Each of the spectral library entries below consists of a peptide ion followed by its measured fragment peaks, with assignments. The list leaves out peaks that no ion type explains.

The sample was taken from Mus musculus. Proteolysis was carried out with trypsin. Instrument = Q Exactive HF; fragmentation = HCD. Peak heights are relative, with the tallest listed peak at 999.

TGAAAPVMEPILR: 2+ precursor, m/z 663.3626
159.0760	219	b2+
175.1183	101	y1+
200.1031	82	int GAA
212.1021	98	b3-H2O+
230.1128	445	b3+
273.1535	81	a4+
283.1391	137	b4-H2O+
301.1497	222	b4+
339.2014	134	int AAPV
354.1757	122	b5-H2O+
372.1843	89	b5+
498.3379	230	y4+
758.4207	181	y6+
857.4927	89	y7+
954.5394	999	y8+
1025.5773	135	y9+
P(correct): 99%

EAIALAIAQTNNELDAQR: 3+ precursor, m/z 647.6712
157.1333	681	int AI-CO
173.0918	446	a2+
175.1187	827	y1+
183.0762	388	b2-H2O+
185.1280	999	int AI
200.1030	349	int AQ
201.0867	856	b2+
244.0929	248	int NE
256.1656	598	int AIA
296.1597	747	b3-H2O+
314.1700	397	b3+
367.1966	682	b4-H2O+
369.2493	270	int AIAL
374.2136	982	y3+
385.2063	393	b4+
480.2814	245	b5-H2O+
489.2413	821	y4+
569.3318	419	b6+
602.3240	885	y5+
731.3710	417	y6+
845.4092	499	y7+
959.4506	503	y8+
1060.4972	577	y9+
1171.5265	221	y10-NH3+
P(correct): 99%

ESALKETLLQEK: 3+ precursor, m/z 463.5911
129.1021	999	y1-H2O+
130.0862	214	y1-NH3+
147.1124	284	y1+
189.0861	94	a2+
199.0712	98	b2-H2O+
240.0974	106	int QE-H2O
242.1492	196	int LQ
258.1078	106	int QE
258.1437	347	y2-H2O+
276.1545	290	y2+
359.1939	70	int KET
371.1870	93	b7-H2O++
386.2020	297	y3-H2O+
387.1865	471	y3-NH3+
404.2129	197	y3+
494.7872	72	y8++
517.2971	638	y4+
630.3800	133	y5+
640.3301	171	b6-H2O+
731.4277	94	y6+
741.3777	143	b7-H2O+
860.4684	138	y7+
P(correct): 99%

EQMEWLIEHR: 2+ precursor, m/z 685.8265
159.0910	440	immonium W
175.1182	999	y1+
240.0968	817	b2-H2O+
241.0790	253	b2-NH3+
258.1071	530	b2+
261.0896	352	int ME
312.1777	725	y2+
371.1382	349	b3-H2O+
441.2196	410	y3+
554.3025	609	y4+
667.3865	696	y5+
853.4682	802	y6+
982.5085	561	y7+
1113.5496	597	y8+
P(correct): 99%